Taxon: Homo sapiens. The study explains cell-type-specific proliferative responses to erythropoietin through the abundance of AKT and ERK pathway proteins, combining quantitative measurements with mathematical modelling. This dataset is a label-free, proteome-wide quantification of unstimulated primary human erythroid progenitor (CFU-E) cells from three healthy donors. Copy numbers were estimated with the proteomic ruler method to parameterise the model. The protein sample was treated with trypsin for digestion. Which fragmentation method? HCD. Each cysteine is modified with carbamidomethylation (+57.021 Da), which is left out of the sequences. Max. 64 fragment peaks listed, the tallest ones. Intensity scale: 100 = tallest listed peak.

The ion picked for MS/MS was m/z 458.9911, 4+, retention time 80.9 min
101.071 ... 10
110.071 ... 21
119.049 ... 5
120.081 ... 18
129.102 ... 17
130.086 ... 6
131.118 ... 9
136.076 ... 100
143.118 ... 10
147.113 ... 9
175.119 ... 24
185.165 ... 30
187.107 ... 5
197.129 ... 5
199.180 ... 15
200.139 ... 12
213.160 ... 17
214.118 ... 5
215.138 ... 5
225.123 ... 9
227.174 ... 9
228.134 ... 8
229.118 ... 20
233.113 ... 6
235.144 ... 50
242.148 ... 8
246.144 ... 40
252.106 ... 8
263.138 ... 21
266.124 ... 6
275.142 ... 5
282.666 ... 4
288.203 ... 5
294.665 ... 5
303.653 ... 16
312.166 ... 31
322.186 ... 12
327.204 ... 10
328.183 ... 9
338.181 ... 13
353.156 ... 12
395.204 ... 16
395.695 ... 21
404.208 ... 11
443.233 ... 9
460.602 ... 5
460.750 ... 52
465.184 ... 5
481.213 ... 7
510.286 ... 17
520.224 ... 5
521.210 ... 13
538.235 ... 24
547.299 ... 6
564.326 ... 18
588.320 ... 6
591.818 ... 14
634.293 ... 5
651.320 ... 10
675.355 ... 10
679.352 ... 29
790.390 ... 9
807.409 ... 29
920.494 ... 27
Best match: TNHQGIYVLQDNKFR
Confidence in the match: 0.99
Mass error: +1.3 ppm
Explained intensity: 67%
Organism: Homo sapiens
Observed mass: 1831.935 Da
Order not fixed by the main ion series: T1-H3, N12-K13
Peak assignments:
101.07 imm Q
110.07 imm H
120.08 imm F
136.08 imm Y
175.12 y1
185.17 internal VL-CO
213.16 internal VL
235.14 internal YV-CO
242.15 internal LQ
252.11 internal NH
263.14 internal YV
266.12 internal HQ
282.67 y4++
322.19 y2
353.16 b3
395.20 y6-H2O++
395.70 y6-NH3++
404.21 y6++
460.75 y7++
481.21 b4
510.29 y8++
520.22 b5-H2O
521.21 b5-NH3
538.24 b5
547.30 y4-NH3
564.33 y4
591.82 y9++
634.29 b6-NH3
651.32 b6
679.35 y5
790.39 y6-NH3
807.41 y6
920.49 y7